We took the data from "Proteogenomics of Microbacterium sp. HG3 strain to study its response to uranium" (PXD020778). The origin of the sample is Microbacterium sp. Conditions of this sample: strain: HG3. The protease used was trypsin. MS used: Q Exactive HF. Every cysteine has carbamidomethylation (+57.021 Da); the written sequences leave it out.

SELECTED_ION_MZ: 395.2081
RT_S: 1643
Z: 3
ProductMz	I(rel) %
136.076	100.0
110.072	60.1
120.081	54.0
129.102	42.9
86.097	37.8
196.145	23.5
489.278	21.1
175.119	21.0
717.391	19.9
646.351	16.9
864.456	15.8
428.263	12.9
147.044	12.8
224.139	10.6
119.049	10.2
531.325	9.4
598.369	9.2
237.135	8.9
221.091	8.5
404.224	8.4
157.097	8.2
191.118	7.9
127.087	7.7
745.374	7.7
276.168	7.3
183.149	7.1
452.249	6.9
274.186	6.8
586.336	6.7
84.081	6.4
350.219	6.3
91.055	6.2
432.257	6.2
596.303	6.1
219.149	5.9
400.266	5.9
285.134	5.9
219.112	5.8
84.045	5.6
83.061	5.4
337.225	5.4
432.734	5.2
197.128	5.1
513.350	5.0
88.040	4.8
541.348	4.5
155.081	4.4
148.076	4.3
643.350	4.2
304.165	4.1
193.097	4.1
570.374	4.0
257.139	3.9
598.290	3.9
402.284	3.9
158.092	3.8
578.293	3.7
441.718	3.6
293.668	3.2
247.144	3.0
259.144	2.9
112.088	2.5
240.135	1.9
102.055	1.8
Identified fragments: [(84.045, "E-H2O immonium"), (84.081, "K-NH3 immonium"), (88.040, "D immonium"), (102.055, "E immonium"), (112.088, "R-NH3 immonium"), (120.081, "F immonium"), (136.076, "Y immonium"), (158.092, "y1-NH3"), (175.119, "y1"), (193.097, "a2"), (221.091, "b2"), (274.186, "y2"), (304.165, "internal GVF"), (402.284, "y3"), (432.734, "y7²⁺"), (531.325, "y4"), (646.351, "y5"), (717.391, "y6"), (864.456, "y7")]
Candidate: YGVFADEKVR
Posterior probability: 99%
PTMs: none | Elemental formula: C54H82N14O16 | Error: -0.7 ppm | Backbone bonds with an ion: 8 of 9 | Precursor neutral mass: 1182.602 Da | Order not shown by the fragments: Y1-G2
Probably co-isolated: RLSALGPGGLSR (3+), giving b4 428.263, y4 432.257, y5 489.278, b5 541.348, y6 586.336, b6 598.369, y7 643.350